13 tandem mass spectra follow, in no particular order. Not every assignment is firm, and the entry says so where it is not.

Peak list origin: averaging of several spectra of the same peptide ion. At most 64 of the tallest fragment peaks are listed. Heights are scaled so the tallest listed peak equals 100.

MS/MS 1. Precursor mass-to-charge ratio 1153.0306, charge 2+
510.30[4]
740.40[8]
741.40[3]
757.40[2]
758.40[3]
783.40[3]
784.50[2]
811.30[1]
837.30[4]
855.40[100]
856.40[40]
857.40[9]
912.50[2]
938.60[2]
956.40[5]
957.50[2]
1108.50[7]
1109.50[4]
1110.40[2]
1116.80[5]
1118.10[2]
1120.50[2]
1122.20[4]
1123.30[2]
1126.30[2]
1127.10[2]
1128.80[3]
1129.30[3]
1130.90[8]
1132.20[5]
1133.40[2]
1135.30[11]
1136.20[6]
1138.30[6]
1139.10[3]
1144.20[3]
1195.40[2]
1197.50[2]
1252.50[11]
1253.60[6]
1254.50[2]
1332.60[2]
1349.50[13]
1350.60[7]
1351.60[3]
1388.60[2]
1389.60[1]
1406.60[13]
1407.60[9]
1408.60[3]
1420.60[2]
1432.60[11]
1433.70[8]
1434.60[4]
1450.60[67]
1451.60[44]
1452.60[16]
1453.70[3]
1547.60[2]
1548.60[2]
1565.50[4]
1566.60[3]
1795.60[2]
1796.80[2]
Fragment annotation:
ion	m/z
y12+	1108.50
y14+ +GS	1252.50
y15+ +P	1349.50
y16+ +T	1450.60
y17++ +D	783.40
b4+	510.30
b6+ +TE	740.40
b7+ +D	855.40
b8+ +T	956.40
b11+ +PGS	1197.50
y16-H2O+	1432.60
y17-H2O+	1547.60
p-H2O++	1144.20
b6+ iso1	741.40
b7+ iso1	856.40
b8+ iso1	957.50
y12+ iso1	1109.50
y14+ iso1	1253.60
y15+ iso1	1350.60
y16-H2O+ iso1	1433.70
y16+ iso1	1451.60
Candidate sequences:
1. Q[Gln->pyro-Glu]RLETEDTPGSPSSASSVSSGSR - highly likely, 90%
Monoisotopic mass: 2304.0466 Da

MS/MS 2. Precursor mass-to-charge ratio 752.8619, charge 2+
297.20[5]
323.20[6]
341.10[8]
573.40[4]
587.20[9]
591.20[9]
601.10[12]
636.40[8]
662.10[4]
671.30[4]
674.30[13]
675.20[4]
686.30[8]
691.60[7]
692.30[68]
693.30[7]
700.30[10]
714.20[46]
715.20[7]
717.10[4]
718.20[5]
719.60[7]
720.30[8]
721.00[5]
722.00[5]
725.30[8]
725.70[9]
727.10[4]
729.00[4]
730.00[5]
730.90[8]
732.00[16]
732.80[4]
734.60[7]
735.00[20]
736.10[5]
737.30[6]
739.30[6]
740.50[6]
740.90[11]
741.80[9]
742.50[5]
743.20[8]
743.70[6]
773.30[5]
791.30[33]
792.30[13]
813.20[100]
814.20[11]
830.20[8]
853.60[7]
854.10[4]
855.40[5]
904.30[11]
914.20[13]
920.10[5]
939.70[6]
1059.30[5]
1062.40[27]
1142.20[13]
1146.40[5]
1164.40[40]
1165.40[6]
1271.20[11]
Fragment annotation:
ion	m/z
y5+	591.20
y6+ +T	692.30
y7+ +V	791.30
y8+ +L	904.30
y10+ +PY	1164.40
b3+ +Q[Gln->pyro-Glu]TQ	341.10
b5+ +PY	601.10
b6+ +L	714.20
b7+ +V	813.20
b8+ +T	914.20
b10+ +DL	1142.20
y7-H2O+	773.30
y10-H2O+	1146.40
a6+	686.30
p-H2O++	743.70
y6+ iso1	693.30
b6+ iso1	715.20
y7+ iso1	792.30
b7+ iso1	814.20
y10+ iso1	1165.40
Candidate sequences:
1. Q[Gln->pyro-Glu]TQPYLVTDLEQS - almost certain, 99%
Monoisotopic mass: 1503.7093 Da

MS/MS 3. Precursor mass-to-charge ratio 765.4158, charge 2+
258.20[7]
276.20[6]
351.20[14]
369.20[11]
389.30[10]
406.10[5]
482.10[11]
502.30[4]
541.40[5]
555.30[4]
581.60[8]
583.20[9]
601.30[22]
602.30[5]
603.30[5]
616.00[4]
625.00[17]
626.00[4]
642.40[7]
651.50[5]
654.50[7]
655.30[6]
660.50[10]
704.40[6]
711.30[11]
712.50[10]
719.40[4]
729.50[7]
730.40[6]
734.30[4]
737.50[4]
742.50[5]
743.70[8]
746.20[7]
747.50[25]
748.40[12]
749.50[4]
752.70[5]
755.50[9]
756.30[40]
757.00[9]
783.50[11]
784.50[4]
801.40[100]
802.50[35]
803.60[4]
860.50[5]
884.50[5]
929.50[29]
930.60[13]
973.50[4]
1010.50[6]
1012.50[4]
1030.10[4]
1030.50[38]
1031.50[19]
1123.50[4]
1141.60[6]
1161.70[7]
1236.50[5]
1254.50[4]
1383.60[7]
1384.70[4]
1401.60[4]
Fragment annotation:
ion	m/z
y2+ +EK	276.20
y3+ +I	389.30
y4+ +I	502.30
y6+ +TT	704.40
y7+ +P	801.40
y8+ +K	929.50
y9+ +T	1030.50
y10+ +M	1161.70
y10++	581.60
y11++ +S	625.00
y12++ +A	660.50
b4+	369.20
b6+ +MT	601.30
b7+ +K	729.50
b11+	1141.60
b12+ +I	1254.50
b13+ +E	1383.60
y2-H2O+	258.20
y7-H2O+	783.50
y9-H2O+	1012.50
b4-H2O+	351.20
b5-H2O+	482.10
b6-H2O+	583.20
b7-H2O+	711.30
b10-H2O+	1010.50
b11-H2O+	1123.50
b12-H2O+	1236.50
p-H2O++	756.30
b6+ iso1	602.30
y7+ iso1	802.50
y8+ iso1	930.60
y9+ iso1	1031.50
b13+ iso1	1384.70
Candidate sequences:
1. Q[Gln->pyro-Glu]VASMTKPTTIIEK - almost certain, 99%
Monoisotopic mass: 1528.8171 Da

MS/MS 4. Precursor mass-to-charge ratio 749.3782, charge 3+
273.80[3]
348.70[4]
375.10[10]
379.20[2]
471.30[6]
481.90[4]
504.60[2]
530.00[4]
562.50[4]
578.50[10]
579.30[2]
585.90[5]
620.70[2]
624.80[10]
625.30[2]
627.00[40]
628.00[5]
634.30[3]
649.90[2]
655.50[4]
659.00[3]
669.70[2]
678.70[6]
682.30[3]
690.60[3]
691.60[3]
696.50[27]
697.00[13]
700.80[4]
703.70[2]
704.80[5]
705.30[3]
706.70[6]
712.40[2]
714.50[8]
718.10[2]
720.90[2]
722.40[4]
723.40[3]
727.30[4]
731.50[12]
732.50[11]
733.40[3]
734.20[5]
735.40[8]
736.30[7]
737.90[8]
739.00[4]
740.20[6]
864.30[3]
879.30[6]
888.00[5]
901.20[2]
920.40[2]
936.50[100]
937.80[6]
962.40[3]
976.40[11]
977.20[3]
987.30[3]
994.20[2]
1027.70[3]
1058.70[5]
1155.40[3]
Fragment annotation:
ion	m/z
y4+	471.30
y6+ +PQ	696.50
y10+	1058.70
y11++ +P	578.50
y12++ +P	627.00
y13++ +G	655.50
y19++	936.50
y20++ +T	987.30
b4+	375.10
b8-H2O+	735.40
b11-H2O+	976.40
b16-H2O++	731.50
Candidate sequences:
1. [Acetyl]-SSGTPPPSPSGPPPPPAPQPQAR - highly likely, 90%
Monoisotopic mass: 2245.1127 Da

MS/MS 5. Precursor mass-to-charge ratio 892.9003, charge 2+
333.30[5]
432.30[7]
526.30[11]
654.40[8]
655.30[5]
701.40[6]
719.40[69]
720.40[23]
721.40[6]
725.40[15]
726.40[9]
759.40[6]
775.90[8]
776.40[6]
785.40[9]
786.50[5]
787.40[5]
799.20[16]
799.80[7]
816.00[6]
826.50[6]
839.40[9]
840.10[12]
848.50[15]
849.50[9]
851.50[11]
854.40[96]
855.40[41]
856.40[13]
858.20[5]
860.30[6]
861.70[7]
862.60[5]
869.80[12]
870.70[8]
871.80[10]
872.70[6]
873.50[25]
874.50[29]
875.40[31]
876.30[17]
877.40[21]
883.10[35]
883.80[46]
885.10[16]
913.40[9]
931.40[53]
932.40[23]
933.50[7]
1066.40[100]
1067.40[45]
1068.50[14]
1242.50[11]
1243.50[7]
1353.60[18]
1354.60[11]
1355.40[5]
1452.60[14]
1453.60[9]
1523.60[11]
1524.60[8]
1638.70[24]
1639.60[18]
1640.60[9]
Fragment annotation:
ion	m/z
y3+ +ADK	333.30
y4+ +V	432.30
y7+ +GTE	719.40
y9+ +PD	931.40
y14++	759.40
b4+	526.30
b5+ +Q	654.40
b6+ +A	725.40
b7+ +E	854.40
b9+ +PD	1066.40
b12+ +GTE	1353.60
b13+ +V	1452.60
b14+ +A	1523.60
b15+ +D	1638.70
y7-H2O+	701.40
y9-H2O+	913.40
y12-NH3+	1242.50
a7+	826.50
p-H2O++	883.80
y7+ iso1	720.40
b7+ iso1	855.40
y9+ iso1	932.40
b9+ iso1	1067.40
y12-NH3+ iso1	1243.50
b12+ iso1	1354.60
b13+ iso1	1453.60
b14+ iso1	1524.60
b15+ iso1	1639.60
Candidate sequences:
1. Q[Gln->pyro-Glu]REEQAEPDGTEVADK - almost certain, 99%
Monoisotopic mass: 1783.7861 Da

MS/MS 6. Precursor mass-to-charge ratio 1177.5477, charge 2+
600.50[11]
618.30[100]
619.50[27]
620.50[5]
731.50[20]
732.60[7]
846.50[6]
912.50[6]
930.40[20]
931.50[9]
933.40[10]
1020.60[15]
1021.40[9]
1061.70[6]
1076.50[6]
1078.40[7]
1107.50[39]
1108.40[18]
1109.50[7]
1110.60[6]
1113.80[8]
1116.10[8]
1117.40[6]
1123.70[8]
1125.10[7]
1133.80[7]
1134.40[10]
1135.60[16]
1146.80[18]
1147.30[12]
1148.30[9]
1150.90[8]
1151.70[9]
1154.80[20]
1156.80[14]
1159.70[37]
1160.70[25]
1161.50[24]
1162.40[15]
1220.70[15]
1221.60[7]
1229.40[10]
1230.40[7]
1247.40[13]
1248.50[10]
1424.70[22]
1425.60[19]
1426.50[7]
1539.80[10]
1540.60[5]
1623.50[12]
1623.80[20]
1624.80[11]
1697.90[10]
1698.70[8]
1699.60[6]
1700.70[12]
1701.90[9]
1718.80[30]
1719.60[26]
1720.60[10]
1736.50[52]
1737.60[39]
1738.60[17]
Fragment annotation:
ion	m/z
y6+	618.30
y7+ +I	731.50
y8+ +D	846.50
y9+ +S	933.40
y10+ +S	1020.60
y11+ +S	1107.50
y12+ +I	1220.70
y14+ +GF	1424.70
y15+ +D	1539.80
y17+ +GT	1697.90
y21++	1078.40
b9+	930.40
b11+ +GF	1134.40
b12+ +I	1247.40
b16+	1623.80
b17+ +I	1736.50
b9-H2O+	912.50
b17-H2O+	1718.80
y7+ iso1	732.60
b9+ iso1	931.50
y10+ iso1	1021.40
y11+ iso1	1108.40
y12+ iso1	1221.60
b12+ iso1	1248.50
y14+ iso1	1425.60
b16+ iso1	1624.80
b17+ iso1	1737.60
Candidate sequences:
1. TPSLEEGTDGFISSSDIPGTSEK - almost certain, 99%
Monoisotopic mass: 2353.0809 Da

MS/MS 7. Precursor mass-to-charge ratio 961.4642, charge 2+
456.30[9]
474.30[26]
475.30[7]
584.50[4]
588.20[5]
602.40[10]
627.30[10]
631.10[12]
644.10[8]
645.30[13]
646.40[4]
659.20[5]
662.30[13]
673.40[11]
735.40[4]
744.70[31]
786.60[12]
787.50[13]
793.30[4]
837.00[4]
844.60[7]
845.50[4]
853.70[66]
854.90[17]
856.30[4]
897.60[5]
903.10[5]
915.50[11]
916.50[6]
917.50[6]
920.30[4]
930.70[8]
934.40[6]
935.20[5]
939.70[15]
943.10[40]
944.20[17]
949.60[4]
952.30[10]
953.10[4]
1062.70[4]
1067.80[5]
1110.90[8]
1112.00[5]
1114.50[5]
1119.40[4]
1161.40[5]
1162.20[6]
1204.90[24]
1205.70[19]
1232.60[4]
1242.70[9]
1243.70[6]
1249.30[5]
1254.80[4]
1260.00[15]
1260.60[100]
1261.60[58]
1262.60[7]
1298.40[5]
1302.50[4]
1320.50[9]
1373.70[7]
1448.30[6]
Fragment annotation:
ion	m/z
y4+	474.30
y5+ +K	602.40
y6+ +A	673.40
y7+ +I	786.60
y8+ +E	915.50
y9+ +F	1062.70
y11+ +PT	1260.60
y11++	631.10
y12+ +L	1373.70
y13++ +N	744.70
y15++ +CD	853.70
b6+	662.30
b12+	1320.50
y4-H2O+	456.30
y8-H2O+	897.60
y11-H2O+	1242.70
b6-NH3+	645.30
b10-NH3+	1119.40
b11-NH3+	1232.60
b12-H2O+	1302.50
p-H2O++	952.30
y4+ iso1	475.30
b6-NH3+ iso1	646.40
y8+ iso1	916.50
y11+ iso1	1261.60
Candidate sequences:
1. TDCDNLPTFEIAKPTEK - almost certain, 99%
Monoisotopic mass: 1920.9139 Da

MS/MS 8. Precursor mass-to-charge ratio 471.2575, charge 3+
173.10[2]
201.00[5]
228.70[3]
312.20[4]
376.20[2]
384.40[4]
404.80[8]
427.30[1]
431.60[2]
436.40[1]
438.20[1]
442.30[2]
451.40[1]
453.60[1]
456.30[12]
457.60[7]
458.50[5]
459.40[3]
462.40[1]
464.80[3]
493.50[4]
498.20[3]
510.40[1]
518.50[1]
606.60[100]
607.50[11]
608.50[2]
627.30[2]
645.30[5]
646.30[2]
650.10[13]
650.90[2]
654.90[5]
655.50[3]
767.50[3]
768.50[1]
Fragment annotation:
ion	m/z
y12++	606.60
b5+	456.30
b7+ +PP	650.10
b9++ +TG	404.80
a2+	173.10
b7+ iso1	650.90
Candidate sequences:
1. SIPSAPPTGSWIAK - about even, 60%
2. anything else - about even, 40%

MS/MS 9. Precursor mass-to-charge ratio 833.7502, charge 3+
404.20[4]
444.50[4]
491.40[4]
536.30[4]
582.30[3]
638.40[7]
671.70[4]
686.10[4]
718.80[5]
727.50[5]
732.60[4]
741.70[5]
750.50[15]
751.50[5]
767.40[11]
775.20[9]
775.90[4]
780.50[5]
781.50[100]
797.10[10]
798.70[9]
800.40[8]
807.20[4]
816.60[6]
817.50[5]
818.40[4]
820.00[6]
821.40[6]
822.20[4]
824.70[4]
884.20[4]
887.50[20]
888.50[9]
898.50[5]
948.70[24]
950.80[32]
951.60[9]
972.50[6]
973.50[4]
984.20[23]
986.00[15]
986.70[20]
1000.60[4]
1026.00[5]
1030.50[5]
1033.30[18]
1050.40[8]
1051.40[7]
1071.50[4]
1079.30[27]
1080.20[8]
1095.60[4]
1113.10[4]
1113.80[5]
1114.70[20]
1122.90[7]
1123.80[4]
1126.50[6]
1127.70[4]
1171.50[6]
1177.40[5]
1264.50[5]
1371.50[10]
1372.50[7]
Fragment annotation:
ion	m/z
y8+	887.50
y9+ +L	1000.60
y10+ +A	1071.50
y17++	950.80
y18++ +A	986.00
y20++ +GE	1079.30
y22+++ +PS	781.50
y23+++ +G	800.40
b19++	948.70
b20++ +A	984.20
y22-H2O+++	775.20
b7-H2O+	582.30
y8+ iso1	888.50
Candidate sequences:
1. TGPSGEAGEQSWIQALPSVAKEEK - highly likely, 90%
Monoisotopic mass: 2498.2289 Da

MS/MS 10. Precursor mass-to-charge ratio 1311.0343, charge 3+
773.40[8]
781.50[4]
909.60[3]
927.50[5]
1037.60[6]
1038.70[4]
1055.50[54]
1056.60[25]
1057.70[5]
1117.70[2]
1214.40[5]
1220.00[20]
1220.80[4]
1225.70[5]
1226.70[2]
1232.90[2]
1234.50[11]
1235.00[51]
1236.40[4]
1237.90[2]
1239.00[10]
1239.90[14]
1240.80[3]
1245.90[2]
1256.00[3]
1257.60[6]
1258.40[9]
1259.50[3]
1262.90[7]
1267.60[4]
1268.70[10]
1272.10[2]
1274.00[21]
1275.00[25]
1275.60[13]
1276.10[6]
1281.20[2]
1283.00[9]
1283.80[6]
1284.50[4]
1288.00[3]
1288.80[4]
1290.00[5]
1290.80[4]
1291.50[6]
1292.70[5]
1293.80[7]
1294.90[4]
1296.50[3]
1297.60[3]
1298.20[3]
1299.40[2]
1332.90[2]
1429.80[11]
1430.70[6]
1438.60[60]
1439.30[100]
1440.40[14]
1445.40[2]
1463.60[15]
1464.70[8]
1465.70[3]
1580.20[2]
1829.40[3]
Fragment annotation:
ion	m/z
y9+	1055.50
y11+ +PD	1267.60
y13+ +PV	1463.60
b7+	773.40
b23++	1235.00
b24++ +P	1283.00
b25++ +V	1332.90
b27++ +PD	1438.60
b34+++	1220.00
y9-H2O+	1037.60
b12-H2O+	1297.60
b24-H2O++	1274.00
b27-H2O++	1429.80
y9-H2O+ iso1	1038.70
y9+ iso1	1056.60
y13+ iso1	1464.70
Candidate sequences:
1. STTLRVDQSILTGESVSVIKHTDPVPDPRAVNQDKK - about even, 60%
2. anything else - about even, 40%

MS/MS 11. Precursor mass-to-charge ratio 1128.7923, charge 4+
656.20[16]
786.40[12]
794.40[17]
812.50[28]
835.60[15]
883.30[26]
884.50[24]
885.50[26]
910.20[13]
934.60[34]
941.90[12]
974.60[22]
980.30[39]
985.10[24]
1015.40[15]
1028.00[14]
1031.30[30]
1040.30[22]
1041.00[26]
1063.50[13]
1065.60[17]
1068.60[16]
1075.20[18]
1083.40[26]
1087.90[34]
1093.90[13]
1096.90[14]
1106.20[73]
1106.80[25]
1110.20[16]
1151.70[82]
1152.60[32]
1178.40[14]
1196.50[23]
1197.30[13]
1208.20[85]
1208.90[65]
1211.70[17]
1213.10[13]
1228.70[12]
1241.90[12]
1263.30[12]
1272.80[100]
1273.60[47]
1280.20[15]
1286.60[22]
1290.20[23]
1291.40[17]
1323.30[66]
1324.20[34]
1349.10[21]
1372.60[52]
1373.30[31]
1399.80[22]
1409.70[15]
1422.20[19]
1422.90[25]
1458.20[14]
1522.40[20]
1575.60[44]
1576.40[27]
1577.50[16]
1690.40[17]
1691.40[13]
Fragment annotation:
ion	m/z
y9+	786.40
y12+ +GGM	1031.30
y15+ +GAM	1290.20
y18+ +PGM	1575.60
y19+ +D	1690.40
y24++	1151.70
y25++ +I	1208.20
y26++ +E	1272.80
y27++ +T	1323.30
y28++ +V	1372.60
y29++ +V	1422.20
y31++ +EA	1522.40
y31+++	1015.40
b7+	656.20
b9+ +GV	812.50
b10+ +A	883.30
b12+ +SL	1083.40
b13+ +L	1196.50
b20++	934.60
b42+++	1349.10
b9-H2O+	794.40
b12-H2O+	1065.60
y23-H2O++ or b33+++	1093.90
b23++ or y34+++	1106.20
b13+ iso1	1197.30
y18+ iso1	1576.40
y19+ iso1	1691.40
Candidate sequences:
1. TALLDAAGVASLLTTAEAVVTEIPKEEKDPGMGAMGGMGGGM[Oxidation]GGGMF - about even, 40%
2. TALLDAAGVASLLTTAEAVVTEIPKEEKDPGMGAMGGMGGGMGGGM[Oxidation]F - less likely, 25%
3. TALLDAAGVASLLTTAEAVVTEIPKEEKDPGMGAMGGM[Oxidation]GGGMGGGMF - less likely, 10%
4. TALLDAAGVASLLTTAEAVVTEIPKEEKDPGMGAM[Oxidation]GGMGGGMGGGMF - less likely, 5%
5. anything else - less likely, 20%
The doubt is over which residue is modified.

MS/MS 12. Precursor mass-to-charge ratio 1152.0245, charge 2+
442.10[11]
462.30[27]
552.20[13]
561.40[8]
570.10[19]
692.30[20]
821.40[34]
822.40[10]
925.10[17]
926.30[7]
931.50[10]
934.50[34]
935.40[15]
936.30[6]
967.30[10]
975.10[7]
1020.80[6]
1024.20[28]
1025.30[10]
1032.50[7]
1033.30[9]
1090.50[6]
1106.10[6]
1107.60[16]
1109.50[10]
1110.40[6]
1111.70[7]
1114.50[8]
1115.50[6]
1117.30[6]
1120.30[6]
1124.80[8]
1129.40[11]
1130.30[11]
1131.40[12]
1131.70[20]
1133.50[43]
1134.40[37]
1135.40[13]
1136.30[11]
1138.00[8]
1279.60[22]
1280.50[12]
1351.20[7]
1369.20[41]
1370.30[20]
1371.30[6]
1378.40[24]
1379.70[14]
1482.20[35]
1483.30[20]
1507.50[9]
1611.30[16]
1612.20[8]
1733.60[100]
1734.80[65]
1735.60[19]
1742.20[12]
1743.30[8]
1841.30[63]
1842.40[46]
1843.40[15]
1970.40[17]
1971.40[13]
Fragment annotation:
ion	m/z
y4+	462.30
y5+ +V	561.40
y6+ +M	692.30
y7+ +E	821.40
y8+ +L	934.50
y9+ +V	1033.30
y11+ +MD	1279.60
y12+ +V	1378.40
y13+ +E	1507.50
y15+ +PE	1733.60
y16++ +Q	931.50
y17++ +S	975.10
y18++ +D	1032.50
b4+	442.10
b5+ +Q	570.10
b8+ +PEE	925.10
b9+ +V	1024.20
b12+ +MDV	1369.20
b13+ +L	1482.20
b14+ +E	1611.30
b16+ +MV	1841.30
b17+ +E	1970.40
y10-H2O+	1130.30
y10-NH3+	1131.40
b12-H2O+	1351.20
y7+ iso1	822.40
y8+ iso1	935.40
b9+ iso1	1025.30
y11+ iso1	1280.50
b12+ iso1	1370.30
b13+ iso1	1483.30
b14+ iso1	1612.20
b16+ iso1	1842.40
b17+ iso1	1971.40
Candidate sequences:
1. Q[Gln->pyro-Glu]QDSQPEEVMDVLEMVESVK - almost certain, 99%
Monoisotopic mass: 2302.0345 Da

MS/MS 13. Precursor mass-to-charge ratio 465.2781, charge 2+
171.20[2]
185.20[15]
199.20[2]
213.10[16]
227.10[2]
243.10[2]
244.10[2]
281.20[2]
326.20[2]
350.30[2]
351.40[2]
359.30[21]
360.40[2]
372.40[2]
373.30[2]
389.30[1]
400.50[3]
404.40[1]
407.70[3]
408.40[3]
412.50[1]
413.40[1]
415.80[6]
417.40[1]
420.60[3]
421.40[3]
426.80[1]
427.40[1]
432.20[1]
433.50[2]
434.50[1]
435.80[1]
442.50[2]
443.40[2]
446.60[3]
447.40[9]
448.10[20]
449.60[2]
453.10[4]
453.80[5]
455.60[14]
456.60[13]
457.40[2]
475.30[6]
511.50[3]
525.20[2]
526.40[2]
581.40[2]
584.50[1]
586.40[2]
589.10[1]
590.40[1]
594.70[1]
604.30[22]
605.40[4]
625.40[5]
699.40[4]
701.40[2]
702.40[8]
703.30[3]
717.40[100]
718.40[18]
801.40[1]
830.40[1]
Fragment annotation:
ion	m/z
y2+ +PK	244.10
y4+ +CK	475.30
y5+ +E	604.30
y6+ +I	717.40
y6++	359.30
y7++ +I	415.80
b2+ +VI	213.10
b3+ +I	326.20
y5-H2O+	586.40
y6-H2O+	699.40
a2+	185.20
y5+ iso1	605.40
y6+ iso1	718.40
Candidate sequences:
1. VIIECKPK - almost certain, 99%
Monoisotopic mass: 928.5416 Da

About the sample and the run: In terms of species, the sample is from Rattus norvegicus. These are CID spectra. Expect fragment mass errors of up to 0.5 m/z.